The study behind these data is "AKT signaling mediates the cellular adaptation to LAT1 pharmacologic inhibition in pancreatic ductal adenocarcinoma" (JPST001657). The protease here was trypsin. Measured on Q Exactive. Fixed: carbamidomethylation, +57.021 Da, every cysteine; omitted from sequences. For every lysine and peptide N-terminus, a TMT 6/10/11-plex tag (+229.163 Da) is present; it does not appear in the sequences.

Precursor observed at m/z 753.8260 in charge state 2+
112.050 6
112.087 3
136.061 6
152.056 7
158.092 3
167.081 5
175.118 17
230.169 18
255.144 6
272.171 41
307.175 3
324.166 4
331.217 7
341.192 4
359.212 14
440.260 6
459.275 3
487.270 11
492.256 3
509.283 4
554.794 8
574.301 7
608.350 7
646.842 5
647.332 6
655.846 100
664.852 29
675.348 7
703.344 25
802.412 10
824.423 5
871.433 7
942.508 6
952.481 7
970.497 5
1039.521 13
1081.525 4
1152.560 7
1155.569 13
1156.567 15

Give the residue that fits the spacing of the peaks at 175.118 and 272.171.
The gap is 97.053, which matches proline (P), residue mass 97.053.

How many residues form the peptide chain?
A total of 10 residues.

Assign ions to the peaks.
112.087 -> imm R-NH3; 158.092 -> y1-NH3; 175.118 -> y1; 230.169 -> tag ion; 255.144 -> y2-NH3; 272.171 -> y2; 331.217 -> a1; 341.192 -> y3-H3PO4; 359.212 -> b1; 440.260 -> y4-H3PO4; 459.275 -> a2; 487.270 -> b2; 574.301 -> b3; 675.348 -> a4; 703.344 -> b4; 802.412 -> b5; 871.433 -> b6-H3PO4; 970.497 -> b7-H3PO4

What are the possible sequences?
EQSEVS[Phospho]VS[Phospho]PR [99%]

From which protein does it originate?
Arginine/serine-rich coiled-coil protein 2 (RSRC2, Q7L4I2), residues 25 to 34.

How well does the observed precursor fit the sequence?
The expected m/z is 753.8256, making the error +0.5 ppm.

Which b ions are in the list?
b1, b2, b3, b4 and b5.

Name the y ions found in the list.
y1 and y2.